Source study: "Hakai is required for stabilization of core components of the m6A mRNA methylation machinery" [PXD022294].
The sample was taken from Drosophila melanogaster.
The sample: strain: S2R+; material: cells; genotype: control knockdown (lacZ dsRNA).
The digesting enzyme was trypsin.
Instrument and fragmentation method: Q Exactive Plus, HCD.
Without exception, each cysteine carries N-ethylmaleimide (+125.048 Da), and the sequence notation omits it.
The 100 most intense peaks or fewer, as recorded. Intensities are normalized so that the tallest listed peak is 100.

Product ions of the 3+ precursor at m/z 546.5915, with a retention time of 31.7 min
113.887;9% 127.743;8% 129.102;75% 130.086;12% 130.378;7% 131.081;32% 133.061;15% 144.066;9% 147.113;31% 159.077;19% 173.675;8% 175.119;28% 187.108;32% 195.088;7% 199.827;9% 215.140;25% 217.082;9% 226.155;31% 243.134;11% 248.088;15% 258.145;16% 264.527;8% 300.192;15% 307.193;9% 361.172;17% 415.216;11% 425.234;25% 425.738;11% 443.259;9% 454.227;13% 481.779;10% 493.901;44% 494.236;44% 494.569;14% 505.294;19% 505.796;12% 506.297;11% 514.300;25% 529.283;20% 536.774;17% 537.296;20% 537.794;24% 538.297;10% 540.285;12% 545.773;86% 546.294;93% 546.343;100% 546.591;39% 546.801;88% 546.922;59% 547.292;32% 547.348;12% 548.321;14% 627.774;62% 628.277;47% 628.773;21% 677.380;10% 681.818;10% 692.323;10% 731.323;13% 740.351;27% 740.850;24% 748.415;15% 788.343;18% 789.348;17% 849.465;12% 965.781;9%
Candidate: SAPKPTMHGPGGDEEK (confidence 0.90)
Elemental formula: C68H108N20O25S
Theoretical neutral mass: 1636.7515 Da
Precursor error: +0.7 ppm
Matched intensity: 38%
Bond coverage: 5 of 15
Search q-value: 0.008
Source protein: EG:100G10.5 protein (Ugalt, O76865)
Taxon: Drosophila melanogaster
Measured neutral mass: 1636.753 Da
Residues the ladder does not order: S1-A2, P3-K4, P5-H8, P10-E15
Identified fragments: y1 (147.113), y7 (731.323), y8 (788.343), y12^2+ (627.774), y14^2+ (740.351), y14^3+ (493.901), b2 (159.077), b9^2+ (454.227), y1-H2O (129.102), y1-NH3 (130.086), y2-H2O (258.145), b10-NH3^2+ (494.236), a2 (131.081), p^3+ (546.591), p^3+ iso1 (546.922), y12^2+ iso1 (628.277), y12^2+ iso2 (628.773), y14^2+ iso1 (740.850), y8 iso1 (789.348)